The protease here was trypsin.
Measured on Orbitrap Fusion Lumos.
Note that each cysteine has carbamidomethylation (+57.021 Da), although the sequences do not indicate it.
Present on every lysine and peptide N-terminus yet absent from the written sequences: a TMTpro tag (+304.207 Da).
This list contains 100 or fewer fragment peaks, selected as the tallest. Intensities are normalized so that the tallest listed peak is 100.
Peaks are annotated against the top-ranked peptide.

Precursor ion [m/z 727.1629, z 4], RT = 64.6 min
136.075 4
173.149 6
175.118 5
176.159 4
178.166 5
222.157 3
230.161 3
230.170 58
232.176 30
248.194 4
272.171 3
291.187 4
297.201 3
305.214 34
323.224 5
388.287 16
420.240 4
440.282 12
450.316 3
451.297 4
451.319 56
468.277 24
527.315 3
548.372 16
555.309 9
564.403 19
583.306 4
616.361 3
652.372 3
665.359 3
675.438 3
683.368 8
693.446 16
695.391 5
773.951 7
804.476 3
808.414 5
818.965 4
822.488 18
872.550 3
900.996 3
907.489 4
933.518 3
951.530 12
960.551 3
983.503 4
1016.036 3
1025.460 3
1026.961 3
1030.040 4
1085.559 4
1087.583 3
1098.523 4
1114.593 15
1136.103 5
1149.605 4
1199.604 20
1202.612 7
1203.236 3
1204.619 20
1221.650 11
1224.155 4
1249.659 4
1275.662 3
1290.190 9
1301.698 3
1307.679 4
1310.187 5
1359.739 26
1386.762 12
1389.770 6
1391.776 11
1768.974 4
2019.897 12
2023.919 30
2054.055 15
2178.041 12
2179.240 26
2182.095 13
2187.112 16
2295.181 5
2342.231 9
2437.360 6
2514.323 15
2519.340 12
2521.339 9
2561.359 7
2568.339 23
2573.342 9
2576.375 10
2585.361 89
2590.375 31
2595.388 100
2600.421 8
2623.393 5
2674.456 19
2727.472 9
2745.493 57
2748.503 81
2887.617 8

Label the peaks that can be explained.
136.075: immonium Y
305.214: whole tag
440.282: a1
451.319: y1
468.277: b1
527.315: a2
555.309: b2
564.403: y2
652.372: b8 3+
665.359: b3-H2O
675.438: y3-H2O
683.368: b3
693.446: y3
695.391: b9 3+
773.951: y7 2+
804.476: y4-H2O
822.488: y4
933.518: y5-H2O
951.530: y5
1114.593: y6
1359.739: b6
2342.231: b11

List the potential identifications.
  YSQKEDKYEEEIK	0.99

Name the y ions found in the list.
y1, y2, y3, y4, y5, y6 and y7.

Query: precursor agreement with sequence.
Calc. m/z 727.1629, error -0.1 ppm.

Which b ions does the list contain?
b1, b2, b3, b6, b8, b9 and b11.

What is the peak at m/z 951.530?
The peak at m/z 951.530 is the ion y5, which here means the last 5 residues (EEEIK), charge 1+.